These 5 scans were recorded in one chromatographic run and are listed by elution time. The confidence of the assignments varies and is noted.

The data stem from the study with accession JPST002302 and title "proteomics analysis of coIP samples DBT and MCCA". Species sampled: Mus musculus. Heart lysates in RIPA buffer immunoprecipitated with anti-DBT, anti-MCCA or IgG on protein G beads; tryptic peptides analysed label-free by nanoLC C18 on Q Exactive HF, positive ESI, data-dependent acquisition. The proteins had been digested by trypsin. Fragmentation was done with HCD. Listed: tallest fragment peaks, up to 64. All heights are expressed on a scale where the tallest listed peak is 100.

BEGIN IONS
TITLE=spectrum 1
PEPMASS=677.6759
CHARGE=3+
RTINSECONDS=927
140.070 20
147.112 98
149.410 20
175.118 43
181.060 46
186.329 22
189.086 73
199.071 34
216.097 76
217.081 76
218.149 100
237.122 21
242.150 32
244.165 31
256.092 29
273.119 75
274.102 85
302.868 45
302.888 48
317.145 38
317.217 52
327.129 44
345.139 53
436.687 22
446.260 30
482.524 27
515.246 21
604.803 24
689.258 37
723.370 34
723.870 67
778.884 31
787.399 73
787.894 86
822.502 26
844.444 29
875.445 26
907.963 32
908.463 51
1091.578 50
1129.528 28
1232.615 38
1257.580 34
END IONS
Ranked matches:
- SQGAIQ(+0.98)GRPPYAASAEEVAK: 45%
- SQ(+0.98)GAIQGRPPYAASAEEVAK: 40%
The fragments leave the site open.
Ions assigned (top candidate): y1 = 147.11 | b2-NH3 = 199.07 | b2 = 216.10 | y2 = 218.15 | internal GAI = 242.15 | b3-NH3 = 256.09 | b3 = 273.12 | y3 = 317.22 | b4-NH3 = 327.13 | y4 = 446.26 | y14²⁺ = 723.37 | y15-H2O²⁺ = 778.88 | y15²⁺ = 787.89 | y9 = 875.45 | y18²⁺ = 908.46 | y12 = 1232.62

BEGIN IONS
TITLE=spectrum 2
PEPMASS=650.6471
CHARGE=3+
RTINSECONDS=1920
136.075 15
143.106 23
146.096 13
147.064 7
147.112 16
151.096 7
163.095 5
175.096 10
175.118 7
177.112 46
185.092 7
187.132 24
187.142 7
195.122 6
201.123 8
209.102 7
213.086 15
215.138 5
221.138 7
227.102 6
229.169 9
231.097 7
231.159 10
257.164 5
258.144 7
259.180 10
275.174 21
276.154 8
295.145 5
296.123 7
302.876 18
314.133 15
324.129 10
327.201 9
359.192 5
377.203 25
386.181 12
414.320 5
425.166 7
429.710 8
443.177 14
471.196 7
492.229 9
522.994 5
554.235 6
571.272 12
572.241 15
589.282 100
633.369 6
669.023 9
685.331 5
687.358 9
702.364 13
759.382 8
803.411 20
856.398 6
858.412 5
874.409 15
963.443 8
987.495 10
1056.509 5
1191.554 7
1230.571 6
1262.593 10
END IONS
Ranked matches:
- (+42.01)-LFTFHADIC(+57.02)TLPDTEK: 85%
Ions assigned: y1 = 147.11 | internal PD-CO = 185.09 | internal TL-CO = 187.14 | internal HA = 209.10 | internal PD = 213.09 | internal TL = 215.14 | internal TE = 231.10 | y2-H2O = 258.14 | a2 = 275.17 | y2 = 276.15 | y5²⁺ = 295.15 | internal PDT-H2O = 296.12 | internal PDT = 314.13 | internal HAD = 324.13 | y3-H2O = 359.19 | y3 = 377.20 | internal TFH = 386.18 | internal PDTE = 443.18 | internal FHAD = 471.20 | y4 = 492.23 | y5-H2O = 571.27 | y5 = 589.28 | y6 = 702.36 | b6 = 759.38 | y7 = 803.41 | b7-H2O = 856.40 | b7 = 874.41 | y8 = 963.44 | b8 = 987.50 | y10 = 1191.55 | y11 = 1262.59

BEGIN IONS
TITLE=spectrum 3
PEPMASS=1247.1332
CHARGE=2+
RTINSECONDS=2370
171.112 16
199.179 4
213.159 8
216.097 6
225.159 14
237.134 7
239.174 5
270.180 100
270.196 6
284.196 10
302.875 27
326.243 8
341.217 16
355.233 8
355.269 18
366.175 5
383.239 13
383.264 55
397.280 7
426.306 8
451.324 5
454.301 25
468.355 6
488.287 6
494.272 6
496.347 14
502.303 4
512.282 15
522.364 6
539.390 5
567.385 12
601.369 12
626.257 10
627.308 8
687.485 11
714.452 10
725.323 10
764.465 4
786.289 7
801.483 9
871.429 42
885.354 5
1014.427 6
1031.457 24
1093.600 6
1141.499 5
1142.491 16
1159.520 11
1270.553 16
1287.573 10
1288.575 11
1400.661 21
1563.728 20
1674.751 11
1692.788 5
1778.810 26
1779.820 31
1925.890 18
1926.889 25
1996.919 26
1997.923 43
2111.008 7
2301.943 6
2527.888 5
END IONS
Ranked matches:
- GLVLIAFSQYLQQC(+57.02)PFDEHVK selected as M+1: 90%
Ions assigned: b2 = 171.11 | internal LV = 213.16 | internal SQ = 216.10 | internal HV = 237.13 | b3 = 270.18 | internal LVL = 326.24 | a4 = 355.27 | internal EHV = 366.18 | y3 = 383.24 | b4 = 383.26 | internal VLIA = 397.28 | a5 = 468.36 | y4-H2O = 494.27 | b5 = 496.35 | y4 = 512.28 | a6 = 539.39 | b6 = 567.39 | internal PFDEH = 626.26 | y5 = 627.31 | b7 = 714.45 | internal PFDEHV = 725.32 | b8 = 801.48 | y7 = 871.43 | y8-NH3 = 1014.43 | y8 = 1031.46 | y9-H2O = 1141.50 | y9-NH3 = 1142.49 | y9 = 1159.52 | y10-NH3 = 1270.55 | y10 = 1287.57 | y10 M+1 = 1288.58 | y11 = 1400.66 | y12 = 1563.73 | y13-NH3 = 1674.75 | y14 = 1778.81 | y14 M+1 = 1779.82 | y15 = 1925.89 | y15 M+1 = 1926.89 | y16 = 1996.92 | y16 M+1 = 1997.92

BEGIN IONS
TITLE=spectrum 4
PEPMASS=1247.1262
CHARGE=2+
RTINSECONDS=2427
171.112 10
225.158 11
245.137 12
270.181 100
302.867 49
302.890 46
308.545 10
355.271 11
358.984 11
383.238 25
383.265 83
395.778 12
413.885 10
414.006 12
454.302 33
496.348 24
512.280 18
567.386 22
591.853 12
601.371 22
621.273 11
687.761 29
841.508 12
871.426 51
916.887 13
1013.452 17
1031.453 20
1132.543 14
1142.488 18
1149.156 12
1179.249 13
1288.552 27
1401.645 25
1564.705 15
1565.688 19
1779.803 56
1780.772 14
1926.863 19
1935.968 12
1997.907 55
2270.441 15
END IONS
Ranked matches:
- GLVLIAFSQYLQ(+0.98)QC(+57.02)PFDEHVK: 80%
- GLVLIAFSQYLQQ(+0.98)C(+57.02)PFDEHVK: 15%
The fragments leave the site open.
Ions assigned (top candidate): b2 = 171.11 | b3 = 270.18 | a4 = 355.27 | y3 = 383.24 | b4 = 383.27 | b5 = 496.35 | y4 = 512.28 | b6 = 567.39 | y7 = 871.43 | y8-H2O = 1013.45 | y8 = 1031.45 | y9-NH3 = 1142.49 | y10 = 1288.55 | y11 = 1401.65 | y12 = 1564.71 | y14 = 1779.80 | y15 = 1926.86 | y16 = 1997.91

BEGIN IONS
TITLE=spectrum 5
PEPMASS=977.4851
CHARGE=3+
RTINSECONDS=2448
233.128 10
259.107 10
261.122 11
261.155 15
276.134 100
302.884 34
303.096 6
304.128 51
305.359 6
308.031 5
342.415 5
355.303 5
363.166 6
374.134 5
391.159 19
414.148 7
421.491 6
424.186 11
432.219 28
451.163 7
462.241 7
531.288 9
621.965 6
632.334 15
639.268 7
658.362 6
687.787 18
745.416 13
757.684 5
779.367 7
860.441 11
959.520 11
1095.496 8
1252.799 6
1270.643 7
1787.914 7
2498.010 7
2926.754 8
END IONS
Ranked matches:
- QFIAAQGSSRSVVNM(+15.99)EWDKIWAFNK selected as M+2: 40%
- QFIAAQGSSRSVVNMEWDKIW(+15.99)AFNK selected as M+2: 5%
- QFIAAQGSSRSVVNMEW(+15.99)DKIWAFNK selected as M+2: 5%
- QFIAAQGSSRSVVN(+0.98)M(+15.99)EWDKIWAFNK selected as M+1: 5%
Ions assigned (top candidate): b2-NH3 = 259.11 | y2 = 261.16 | b2 = 276.13 | y4-NH3 = 462.24 | b5 = 531.29 | y22²⁺ = 1270.64